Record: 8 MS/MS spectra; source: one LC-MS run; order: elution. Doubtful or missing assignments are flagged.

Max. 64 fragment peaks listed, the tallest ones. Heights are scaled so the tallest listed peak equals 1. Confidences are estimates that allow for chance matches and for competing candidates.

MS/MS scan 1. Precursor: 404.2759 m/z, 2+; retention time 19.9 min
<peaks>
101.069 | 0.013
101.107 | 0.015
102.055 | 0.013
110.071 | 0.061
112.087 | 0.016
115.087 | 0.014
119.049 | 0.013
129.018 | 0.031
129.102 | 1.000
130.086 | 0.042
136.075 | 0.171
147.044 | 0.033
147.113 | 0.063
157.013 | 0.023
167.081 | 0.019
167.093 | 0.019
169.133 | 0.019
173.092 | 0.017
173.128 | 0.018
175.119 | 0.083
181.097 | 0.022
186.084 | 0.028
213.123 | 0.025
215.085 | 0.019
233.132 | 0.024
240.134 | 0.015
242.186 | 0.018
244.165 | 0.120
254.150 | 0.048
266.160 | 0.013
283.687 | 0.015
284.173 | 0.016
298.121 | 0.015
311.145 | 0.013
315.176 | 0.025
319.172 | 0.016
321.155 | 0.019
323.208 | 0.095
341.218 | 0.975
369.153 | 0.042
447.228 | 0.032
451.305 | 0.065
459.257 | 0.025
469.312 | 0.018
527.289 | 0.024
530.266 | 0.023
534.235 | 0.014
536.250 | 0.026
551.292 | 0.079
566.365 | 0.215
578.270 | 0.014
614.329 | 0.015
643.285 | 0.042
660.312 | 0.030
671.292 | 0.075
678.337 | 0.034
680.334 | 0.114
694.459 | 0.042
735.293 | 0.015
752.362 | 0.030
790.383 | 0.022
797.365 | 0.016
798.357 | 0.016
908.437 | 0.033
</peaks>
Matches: {"IKPKPPK": "confident"}
Modified residues: none
Bond coverage: 6 of 6
Precursor neutral mass: 806.537 Da
Peaks accounted for:
147.113 → y1
244.165 → y2
341.218 → y3
469.312 → y4
566.365 → y5
283.687 → y5++
694.459 → y6
242.186 → b2
129.102 → y1-H2O
130.086 → y1-NH3
323.208 → y3-H2O
101.107 → K immonium

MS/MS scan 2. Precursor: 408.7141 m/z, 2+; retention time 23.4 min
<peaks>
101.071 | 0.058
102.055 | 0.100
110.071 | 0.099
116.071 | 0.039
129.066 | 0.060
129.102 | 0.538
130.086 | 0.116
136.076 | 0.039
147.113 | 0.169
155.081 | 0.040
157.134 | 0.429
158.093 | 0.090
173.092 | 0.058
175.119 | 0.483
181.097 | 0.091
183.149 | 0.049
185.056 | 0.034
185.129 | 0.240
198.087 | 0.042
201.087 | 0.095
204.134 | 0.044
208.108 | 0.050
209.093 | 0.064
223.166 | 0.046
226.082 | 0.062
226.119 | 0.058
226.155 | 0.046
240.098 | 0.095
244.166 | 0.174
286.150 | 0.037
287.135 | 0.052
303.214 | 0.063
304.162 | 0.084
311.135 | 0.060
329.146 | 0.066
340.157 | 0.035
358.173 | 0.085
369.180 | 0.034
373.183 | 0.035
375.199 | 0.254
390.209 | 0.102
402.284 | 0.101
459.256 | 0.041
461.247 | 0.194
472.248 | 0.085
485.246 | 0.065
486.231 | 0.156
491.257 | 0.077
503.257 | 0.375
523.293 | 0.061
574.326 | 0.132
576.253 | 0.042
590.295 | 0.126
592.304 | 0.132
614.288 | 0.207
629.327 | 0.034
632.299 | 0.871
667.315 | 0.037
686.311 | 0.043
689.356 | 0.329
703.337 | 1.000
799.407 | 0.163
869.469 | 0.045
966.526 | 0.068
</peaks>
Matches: {"LAEQAER": "confident"}
Modified residues: none
Bond coverage: 6 of 6
Precursor neutral mass: 815.414 Da
Peaks accounted for:
175.119 → y1
304.162 → y2
375.199 → y3
503.257 → y4
632.299 → y5
703.337 → y6
185.129 → b2
158.093 → y1-NH3
286.150 → y2-H2O
287.135 → y2-NH3
358.173 → y3-NH3
485.246 → y4-H2O
486.231 → y4-NH3
614.288 → y5-H2O
686.311 → y6-NH3
157.134 → a2
173.092 → int. AE-CO
201.087 → int. AE
311.135 → int. AEQ-H2O
329.146 → int. AEQ
101.071 → Q immonium
102.055 → E immonium

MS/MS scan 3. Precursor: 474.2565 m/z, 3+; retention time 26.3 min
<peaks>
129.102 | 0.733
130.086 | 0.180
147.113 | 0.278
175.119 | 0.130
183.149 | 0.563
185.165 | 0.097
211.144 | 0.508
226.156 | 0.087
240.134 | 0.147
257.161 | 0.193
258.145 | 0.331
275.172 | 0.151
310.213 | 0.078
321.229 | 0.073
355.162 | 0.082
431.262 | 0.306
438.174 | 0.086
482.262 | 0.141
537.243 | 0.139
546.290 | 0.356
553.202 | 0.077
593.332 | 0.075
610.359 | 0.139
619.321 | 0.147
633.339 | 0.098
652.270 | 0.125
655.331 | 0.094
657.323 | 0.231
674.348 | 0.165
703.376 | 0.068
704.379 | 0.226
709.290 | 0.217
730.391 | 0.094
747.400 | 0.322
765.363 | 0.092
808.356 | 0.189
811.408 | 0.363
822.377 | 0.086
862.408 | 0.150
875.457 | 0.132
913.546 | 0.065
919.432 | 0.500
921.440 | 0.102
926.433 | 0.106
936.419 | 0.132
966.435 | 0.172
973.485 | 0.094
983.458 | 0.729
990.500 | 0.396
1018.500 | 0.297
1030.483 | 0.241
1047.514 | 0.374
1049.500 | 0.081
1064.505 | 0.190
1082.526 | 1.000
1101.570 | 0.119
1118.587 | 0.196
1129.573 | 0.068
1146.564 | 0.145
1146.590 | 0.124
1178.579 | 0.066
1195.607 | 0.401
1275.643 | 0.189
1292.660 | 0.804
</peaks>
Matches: no confident match
Precursor neutral mass: 1419.748 Da

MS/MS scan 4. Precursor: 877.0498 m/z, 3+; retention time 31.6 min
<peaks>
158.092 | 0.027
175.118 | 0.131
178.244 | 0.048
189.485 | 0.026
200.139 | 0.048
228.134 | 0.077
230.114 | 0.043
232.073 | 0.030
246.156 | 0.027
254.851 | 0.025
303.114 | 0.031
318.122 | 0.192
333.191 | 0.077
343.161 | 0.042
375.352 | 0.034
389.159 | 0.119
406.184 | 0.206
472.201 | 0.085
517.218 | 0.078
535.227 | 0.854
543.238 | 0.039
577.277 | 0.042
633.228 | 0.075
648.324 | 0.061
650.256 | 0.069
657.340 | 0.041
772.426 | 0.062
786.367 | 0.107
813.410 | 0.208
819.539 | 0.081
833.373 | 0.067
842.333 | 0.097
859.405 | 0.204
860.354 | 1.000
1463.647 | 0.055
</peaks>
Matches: no reliable match
Precursor neutral mass: 2628.128 Da

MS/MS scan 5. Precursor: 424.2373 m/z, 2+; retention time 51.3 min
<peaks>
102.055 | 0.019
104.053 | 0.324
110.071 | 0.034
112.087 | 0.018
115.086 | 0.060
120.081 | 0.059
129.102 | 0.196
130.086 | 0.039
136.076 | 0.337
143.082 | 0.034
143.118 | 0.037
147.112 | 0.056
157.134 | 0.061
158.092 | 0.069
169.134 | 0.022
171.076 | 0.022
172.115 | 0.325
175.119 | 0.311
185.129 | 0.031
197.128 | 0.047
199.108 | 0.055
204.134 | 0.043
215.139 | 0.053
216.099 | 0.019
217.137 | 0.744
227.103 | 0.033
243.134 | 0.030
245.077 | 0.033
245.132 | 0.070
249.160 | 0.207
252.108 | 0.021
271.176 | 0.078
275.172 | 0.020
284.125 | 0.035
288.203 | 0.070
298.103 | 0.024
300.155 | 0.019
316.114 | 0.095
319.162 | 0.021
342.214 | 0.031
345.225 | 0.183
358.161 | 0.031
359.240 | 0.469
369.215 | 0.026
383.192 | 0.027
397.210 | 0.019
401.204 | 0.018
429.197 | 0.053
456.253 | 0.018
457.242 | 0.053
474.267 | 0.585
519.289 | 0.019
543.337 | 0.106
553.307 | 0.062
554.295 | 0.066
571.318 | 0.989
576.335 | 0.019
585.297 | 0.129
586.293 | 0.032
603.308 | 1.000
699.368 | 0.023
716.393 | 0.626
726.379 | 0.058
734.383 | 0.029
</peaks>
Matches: {"LYPEGLR": "confident"}
Modified residues: none
Bond coverage: 6 of 6
Precursor neutral mass: 846.460 Da
Peaks accounted for:
175.119 → y1
288.203 → y2
345.225 → y3
474.267 → y4
571.318 → y5
734.383 → y6
158.092 → y1-NH3
271.176 → y2-NH3
456.253 → y4-H2O
457.242 → y4-NH3
553.307 → y5-H2O
554.295 → y5-NH3
249.160 → a2
284.125 → int. PEG
300.155 → int. EGL
397.210 → int. PEGL
102.055 → E immonium
112.087 → R-NH3 immonium
136.076 → Y immonium

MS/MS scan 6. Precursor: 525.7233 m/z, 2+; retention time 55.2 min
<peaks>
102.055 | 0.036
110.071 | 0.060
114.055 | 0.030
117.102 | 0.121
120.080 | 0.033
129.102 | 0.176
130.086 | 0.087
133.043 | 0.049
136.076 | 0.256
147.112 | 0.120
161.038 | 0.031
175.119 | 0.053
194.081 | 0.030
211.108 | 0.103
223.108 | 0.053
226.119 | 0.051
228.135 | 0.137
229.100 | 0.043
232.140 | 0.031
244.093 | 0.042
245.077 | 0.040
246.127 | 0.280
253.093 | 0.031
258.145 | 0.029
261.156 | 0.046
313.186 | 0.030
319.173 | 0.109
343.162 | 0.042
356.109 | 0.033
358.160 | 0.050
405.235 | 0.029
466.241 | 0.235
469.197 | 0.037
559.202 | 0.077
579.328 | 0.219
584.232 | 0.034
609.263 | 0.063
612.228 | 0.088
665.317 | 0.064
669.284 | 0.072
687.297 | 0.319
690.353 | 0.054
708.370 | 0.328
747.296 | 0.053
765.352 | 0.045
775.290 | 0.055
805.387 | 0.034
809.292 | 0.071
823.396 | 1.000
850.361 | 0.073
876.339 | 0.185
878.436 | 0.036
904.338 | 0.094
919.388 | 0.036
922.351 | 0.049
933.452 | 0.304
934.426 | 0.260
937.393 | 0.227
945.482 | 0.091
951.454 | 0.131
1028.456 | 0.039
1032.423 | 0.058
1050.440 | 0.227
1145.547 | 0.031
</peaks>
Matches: no confident match
Precursor neutral mass: 1049.432 Da
Part of the spectrum fits: VQDELFSGR, charge 2, m/z 525.76; its peaks: y1 175.119, b2 228.135, y2 232.140, y3 319.173, b3 343.162, y4 466.241, y5 579.328, y6 708.370, y7 823.396, y8 951.454

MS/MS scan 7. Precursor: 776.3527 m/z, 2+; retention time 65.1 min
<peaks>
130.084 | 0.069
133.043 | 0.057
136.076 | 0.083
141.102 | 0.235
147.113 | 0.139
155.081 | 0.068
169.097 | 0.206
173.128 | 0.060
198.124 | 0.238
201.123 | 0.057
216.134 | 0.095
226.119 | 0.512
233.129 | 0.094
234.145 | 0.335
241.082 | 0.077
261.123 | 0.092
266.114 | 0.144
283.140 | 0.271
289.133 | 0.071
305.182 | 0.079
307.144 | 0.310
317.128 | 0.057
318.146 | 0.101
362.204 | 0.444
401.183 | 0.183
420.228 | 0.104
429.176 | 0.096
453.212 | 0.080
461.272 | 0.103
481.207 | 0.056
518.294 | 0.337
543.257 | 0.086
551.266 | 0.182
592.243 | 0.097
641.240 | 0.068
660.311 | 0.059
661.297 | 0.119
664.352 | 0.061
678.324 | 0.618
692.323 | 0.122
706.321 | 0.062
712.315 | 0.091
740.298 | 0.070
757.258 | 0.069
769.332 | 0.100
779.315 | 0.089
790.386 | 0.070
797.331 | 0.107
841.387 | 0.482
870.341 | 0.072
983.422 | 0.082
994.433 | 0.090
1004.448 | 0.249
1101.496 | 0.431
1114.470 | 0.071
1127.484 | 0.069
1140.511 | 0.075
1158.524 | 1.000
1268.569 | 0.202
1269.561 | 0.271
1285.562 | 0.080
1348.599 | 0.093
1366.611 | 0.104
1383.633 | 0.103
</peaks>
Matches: {"QEGC[Carbamidomethyl]DGQIIMIC[Carbamidomethyl]K": "fairly confident"}
Modified residues: carbamidomethylation on C4 and carbamidomethylation on C12
Bond coverage: 6 of 12
Precursor neutral mass: 1550.691 Da
Peaks accounted for:
147.113 → y1
307.144 → y2
420.228 → y3
551.266 → y4
664.352 → y5
712.315 → y12++
130.084 → y1-NH3
289.133 → y2-H2O
241.082 → b2-NH3
757.258 → b7-H2O
870.341 → b8-H2O
983.422 → b9-H2O
1114.470 → b10-H2O
133.043 → C(cam) immonium

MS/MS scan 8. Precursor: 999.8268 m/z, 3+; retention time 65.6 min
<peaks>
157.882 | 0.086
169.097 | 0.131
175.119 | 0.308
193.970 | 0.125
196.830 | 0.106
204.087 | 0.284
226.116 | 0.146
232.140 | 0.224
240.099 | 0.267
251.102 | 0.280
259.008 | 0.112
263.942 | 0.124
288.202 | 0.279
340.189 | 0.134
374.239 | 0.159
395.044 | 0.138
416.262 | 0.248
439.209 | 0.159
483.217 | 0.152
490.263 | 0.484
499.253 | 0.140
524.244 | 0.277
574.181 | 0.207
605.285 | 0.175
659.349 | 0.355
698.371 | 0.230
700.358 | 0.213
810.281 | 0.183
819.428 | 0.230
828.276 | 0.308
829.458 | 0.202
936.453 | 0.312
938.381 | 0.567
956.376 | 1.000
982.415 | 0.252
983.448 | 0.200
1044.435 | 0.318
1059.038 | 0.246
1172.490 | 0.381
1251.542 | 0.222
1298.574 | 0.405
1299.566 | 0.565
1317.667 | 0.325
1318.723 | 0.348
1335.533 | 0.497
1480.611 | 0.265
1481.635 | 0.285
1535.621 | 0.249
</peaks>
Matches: no peptide assigned
Precursor neutral mass: 2996.459 Da

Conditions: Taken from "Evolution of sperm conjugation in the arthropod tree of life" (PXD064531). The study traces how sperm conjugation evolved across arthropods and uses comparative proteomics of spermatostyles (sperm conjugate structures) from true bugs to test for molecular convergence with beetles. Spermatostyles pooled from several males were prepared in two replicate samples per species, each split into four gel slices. Experimental condition: organism: Cuerna striata; material: spermatostyles (pooled from several males); extract: SDS-PAGE gel slice, in-gel tryptic digest; fraction: gel slice 3. The protease here was trypsin. MS/MS acquired on Orbitrap Fusion Lumos.